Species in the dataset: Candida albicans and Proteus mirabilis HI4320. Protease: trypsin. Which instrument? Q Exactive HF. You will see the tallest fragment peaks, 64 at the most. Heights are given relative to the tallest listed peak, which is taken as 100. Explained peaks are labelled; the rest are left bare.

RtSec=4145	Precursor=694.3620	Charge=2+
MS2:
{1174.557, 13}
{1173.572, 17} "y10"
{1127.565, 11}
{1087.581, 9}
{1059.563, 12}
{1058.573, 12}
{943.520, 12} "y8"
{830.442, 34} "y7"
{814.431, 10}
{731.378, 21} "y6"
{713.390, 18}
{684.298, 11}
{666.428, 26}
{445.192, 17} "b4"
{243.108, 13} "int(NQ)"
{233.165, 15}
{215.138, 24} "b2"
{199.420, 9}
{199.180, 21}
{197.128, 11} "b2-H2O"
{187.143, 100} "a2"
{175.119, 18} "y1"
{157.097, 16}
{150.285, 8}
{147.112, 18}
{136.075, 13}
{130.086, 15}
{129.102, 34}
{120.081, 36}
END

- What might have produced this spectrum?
  TIDDIVNQTVNR
Confidence: 99%